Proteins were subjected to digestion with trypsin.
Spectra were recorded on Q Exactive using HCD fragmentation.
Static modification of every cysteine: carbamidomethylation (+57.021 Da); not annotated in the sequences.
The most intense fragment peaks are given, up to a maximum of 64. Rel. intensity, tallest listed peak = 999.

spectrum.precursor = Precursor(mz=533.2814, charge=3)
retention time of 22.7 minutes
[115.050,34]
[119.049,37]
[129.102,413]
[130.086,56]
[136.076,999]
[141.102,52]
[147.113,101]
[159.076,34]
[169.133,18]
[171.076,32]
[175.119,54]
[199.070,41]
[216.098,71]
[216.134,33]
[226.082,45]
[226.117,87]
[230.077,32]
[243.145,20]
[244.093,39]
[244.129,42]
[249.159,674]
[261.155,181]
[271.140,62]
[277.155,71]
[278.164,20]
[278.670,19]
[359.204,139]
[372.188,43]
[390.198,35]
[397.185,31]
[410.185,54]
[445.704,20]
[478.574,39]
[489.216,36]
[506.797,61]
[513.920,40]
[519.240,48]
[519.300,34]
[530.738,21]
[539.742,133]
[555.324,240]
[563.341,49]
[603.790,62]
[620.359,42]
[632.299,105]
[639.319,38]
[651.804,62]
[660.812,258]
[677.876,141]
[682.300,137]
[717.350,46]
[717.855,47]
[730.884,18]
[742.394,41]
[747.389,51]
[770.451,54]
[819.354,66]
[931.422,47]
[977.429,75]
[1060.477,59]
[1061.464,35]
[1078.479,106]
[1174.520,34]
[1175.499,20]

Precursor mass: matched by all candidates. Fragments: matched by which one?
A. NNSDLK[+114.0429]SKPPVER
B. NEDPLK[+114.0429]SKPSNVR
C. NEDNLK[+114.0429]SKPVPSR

Chosen: C (NEDNLK[+114.0429]SKPVPSR).

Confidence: fairly high
Explained peaks: 175.119 y1, 359.204 y3, 555.324 y5, 278.164 y5 2+, 770.451 y7, 506.797 y8 2+, 563.341 y9 2+, 620.359 y10 2+, 677.876 y11 2+, 742.394 y12 2+, 244.093 b2, 226.082 b2-H2O, 216.098 a2